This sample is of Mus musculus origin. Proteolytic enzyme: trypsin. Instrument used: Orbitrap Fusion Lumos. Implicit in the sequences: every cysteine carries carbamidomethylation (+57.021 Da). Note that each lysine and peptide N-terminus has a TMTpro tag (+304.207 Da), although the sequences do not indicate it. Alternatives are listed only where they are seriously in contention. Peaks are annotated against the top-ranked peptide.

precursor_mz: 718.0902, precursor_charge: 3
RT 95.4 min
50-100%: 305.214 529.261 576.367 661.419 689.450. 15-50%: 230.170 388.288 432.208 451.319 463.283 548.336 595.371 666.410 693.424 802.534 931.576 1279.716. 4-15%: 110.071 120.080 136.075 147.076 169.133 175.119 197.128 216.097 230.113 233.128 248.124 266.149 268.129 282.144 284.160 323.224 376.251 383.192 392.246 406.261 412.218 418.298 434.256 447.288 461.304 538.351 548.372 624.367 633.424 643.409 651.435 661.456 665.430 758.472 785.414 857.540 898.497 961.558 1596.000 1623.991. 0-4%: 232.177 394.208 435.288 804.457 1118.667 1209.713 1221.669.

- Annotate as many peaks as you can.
  147.076 [y1 +Q], 248.124 [y2 +T], 432.208 [y4 +PS], 529.261 [y5 +P], 961.558 [y6 +K], 1221.669 [y8 +PY], 392.246 [b1 +S], 463.283 [b2 +A], 576.367 [b3 +L], 689.450 [b4 +L], 802.534 [b5 +L], 931.576 [b6 +E], 1623.991 [b9 +PYK], 230.113 [y2-H2O], 435.288 [a2], 548.372 [a3], 661.456 [a4], 1596.000 [a9], 282.144 [int(PPS)], 383.192 [int(PPST)], 693.424 [int(PYK)], 136.075 [Y immonium], 305.214 [tag ion]

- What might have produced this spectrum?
  SALLLEPYKPPSTQ
Confidence: firm, 99%

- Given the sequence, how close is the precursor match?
  The theoretical value, m/z 718.0885, yields a relative error of +2.4 ppm.

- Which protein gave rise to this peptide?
  ATPase GET3 (Get3, O54984), residues 335 to 348.

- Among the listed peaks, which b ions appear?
  b1, b2, b3, b4, b5, b6 and b9.